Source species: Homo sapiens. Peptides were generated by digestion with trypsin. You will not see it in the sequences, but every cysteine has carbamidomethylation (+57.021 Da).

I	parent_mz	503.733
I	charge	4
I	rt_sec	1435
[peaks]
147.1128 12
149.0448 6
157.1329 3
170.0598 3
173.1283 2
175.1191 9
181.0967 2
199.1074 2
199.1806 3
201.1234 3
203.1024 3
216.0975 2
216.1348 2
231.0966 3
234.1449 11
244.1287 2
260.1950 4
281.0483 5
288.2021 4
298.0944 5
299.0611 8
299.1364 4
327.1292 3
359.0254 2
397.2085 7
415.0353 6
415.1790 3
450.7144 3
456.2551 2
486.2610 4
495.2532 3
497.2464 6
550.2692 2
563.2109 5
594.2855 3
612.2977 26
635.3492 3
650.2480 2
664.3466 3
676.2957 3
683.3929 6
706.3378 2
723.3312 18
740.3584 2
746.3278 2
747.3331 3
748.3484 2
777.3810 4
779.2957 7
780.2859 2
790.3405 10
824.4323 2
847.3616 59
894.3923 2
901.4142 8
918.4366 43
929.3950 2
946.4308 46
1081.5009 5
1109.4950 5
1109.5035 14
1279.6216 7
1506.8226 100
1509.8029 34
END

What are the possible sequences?
CHAGHLNGVYYQGGTYSK
Match confidence: very high

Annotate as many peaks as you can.
147.1128: y1+
199.1074: y3++
216.0975: internal GGT
216.1348: y2-H2O+
234.1449: y2+
298.0944: b2+
397.2085: y3+
415.1790: b8-H2O++
563.2109: b5+
594.2855: y6-H2O+
612.2977: y6+
676.2957: b6+
723.3312: y7-NH3+
740.3584: y7+
790.3405: b7+
847.3616: b8+
918.4366: a9+
929.3950: b9-NH3+
946.4308: b9+
1081.5009: a10+
1109.4950: b10+

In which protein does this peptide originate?
Fibrinogen gamma chain (FGG, P02679), residues 365 to 382.

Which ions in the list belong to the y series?
y1, y2, y3, y6 and y7.

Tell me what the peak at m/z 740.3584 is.
The peak at m/z 740.3584 is assigned to y7+, which represents the last 7 residues (QGGTYSK), charge 1+.